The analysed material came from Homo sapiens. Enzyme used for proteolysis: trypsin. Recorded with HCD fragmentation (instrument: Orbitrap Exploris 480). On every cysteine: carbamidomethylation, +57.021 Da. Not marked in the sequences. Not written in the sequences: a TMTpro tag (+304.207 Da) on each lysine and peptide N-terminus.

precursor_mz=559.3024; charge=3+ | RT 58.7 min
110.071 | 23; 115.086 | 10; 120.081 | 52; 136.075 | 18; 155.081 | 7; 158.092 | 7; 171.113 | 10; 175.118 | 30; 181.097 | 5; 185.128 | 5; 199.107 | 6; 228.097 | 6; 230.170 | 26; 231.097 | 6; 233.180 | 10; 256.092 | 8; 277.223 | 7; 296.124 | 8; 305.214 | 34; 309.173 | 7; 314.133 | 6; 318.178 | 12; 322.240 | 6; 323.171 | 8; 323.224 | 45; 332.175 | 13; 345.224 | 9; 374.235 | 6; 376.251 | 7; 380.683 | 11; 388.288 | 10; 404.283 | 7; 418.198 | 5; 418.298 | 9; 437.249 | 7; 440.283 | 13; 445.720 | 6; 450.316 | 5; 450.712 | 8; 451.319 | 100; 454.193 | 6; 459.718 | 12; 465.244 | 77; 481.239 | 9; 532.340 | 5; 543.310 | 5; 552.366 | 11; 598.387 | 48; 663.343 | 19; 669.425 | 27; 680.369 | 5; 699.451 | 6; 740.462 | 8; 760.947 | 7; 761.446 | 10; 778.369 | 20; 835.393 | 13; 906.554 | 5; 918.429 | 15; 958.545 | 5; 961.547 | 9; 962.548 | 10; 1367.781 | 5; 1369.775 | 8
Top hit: CPTDGTAAFK (secure, 99%)
Modified residues: only the fixed ones; Chemical formula: C61[13C]14H120N14[15N]4O22S; Calculated mass: 1674.8896 Da; Share of listed intensity explained: 49%; Cleavages seen: 8 of 9; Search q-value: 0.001; Organism: Homo sapiens
Peak annotations:
451.319  y1
465.244  b1
120.081  immonium F
598.387  y2
305.214  intact tag
669.425  y3
778.369  b4
663.343  b3
918.429  b6-H2O
835.393  b5
171.113  PT-CO internal
740.462  y4
296.124  PTD-H2O internal
437.249  a1
199.107  PT internal
314.133  PTD internal
181.097  PT-H2O internal